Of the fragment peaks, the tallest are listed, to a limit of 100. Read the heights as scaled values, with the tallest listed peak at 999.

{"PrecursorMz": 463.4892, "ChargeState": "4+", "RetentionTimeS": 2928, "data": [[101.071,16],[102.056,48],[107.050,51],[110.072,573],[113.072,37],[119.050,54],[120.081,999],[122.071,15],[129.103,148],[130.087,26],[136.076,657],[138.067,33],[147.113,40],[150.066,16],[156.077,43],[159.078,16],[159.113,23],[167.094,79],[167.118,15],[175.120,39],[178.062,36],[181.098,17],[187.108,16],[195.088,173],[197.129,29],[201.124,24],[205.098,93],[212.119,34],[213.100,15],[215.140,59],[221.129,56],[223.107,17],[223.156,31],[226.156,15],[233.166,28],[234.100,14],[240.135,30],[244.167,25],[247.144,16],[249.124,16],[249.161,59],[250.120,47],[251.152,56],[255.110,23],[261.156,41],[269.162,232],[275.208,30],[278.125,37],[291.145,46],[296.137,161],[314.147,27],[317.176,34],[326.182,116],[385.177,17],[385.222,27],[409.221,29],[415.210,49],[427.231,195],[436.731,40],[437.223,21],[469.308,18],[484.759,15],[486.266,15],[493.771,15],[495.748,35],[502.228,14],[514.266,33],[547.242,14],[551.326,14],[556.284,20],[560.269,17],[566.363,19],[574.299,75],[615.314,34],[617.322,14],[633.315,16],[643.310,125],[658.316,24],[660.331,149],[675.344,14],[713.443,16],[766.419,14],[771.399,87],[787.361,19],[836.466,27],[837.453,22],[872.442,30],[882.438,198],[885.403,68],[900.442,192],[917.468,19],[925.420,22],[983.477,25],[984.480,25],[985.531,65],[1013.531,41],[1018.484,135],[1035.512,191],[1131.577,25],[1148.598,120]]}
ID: IDREEKELYTFTGHL
Certainty: 0.99
Modifications: none
Error: +3.6 ppm
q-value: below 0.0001
From protein: Hemerythrin-like domain-containing protein (HMPREF9195_01117, A0AA87NMS1)
Position in protein: 123-137
Measured neutral mass: 1849.928 Da
Order not shown by the fragments: I1-R3, H14-L15
Peak labels:
  120.08 imm(F)
  136.08 imm(Y)
  110.07 imm(H)
  269.16 y2
  882.44 b7-H2O
  427.23 y4
  900.44 b7
  195.09 internal GH
  296.14 internal TGH
  660.33 y11-H2O^2+
  643.31 b5
  326.18 y3
  771.40 b6
  167.09 internal GH-CO
  574.30 y5
  985.53 a8
  251.15 y2-H2O
  102.06 imm(E)
  1013.53 b8
  278.13 internal TGH-H2O
  615.31 a5
  514.27 b4
  409.22 y4-H2O
  385.22 b3
  201.12 a2
  556.28 y5-H2O
  159.08 internal TG
  249.12 b4-NH3^2+
  486.27 a4
  675.34 y6

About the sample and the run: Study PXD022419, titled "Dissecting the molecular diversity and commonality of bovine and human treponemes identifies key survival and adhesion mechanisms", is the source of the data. Sample details: material: cell pellet. Protein digestion was performed with trypsin. Mass spectrometer used: Q Exactive.